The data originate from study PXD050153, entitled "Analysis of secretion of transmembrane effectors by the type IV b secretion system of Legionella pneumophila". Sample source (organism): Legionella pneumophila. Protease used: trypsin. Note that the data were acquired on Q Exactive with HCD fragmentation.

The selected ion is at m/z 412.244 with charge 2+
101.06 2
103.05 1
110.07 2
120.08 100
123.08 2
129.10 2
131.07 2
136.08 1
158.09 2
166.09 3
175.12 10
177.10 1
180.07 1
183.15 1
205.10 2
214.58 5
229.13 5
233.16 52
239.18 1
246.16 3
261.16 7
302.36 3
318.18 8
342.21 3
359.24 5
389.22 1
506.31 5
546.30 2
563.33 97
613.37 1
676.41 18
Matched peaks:
120.08  immonium F
563.33  y5
233.16  a2
676.41  y6
175.12  y1
318.18  b3
261.16  b2
359.24  y3
229.13  y2-NH3
506.31  y4
342.21  y3-NH3
246.16  y2
546.30  y5-NH3
158.09  y1-NH3
205.10  int GF
389.22  int GFIA
177.10  int GF-CO
Best hit: FLGFIAR
Conf.: 99%
Intensity explained: 92%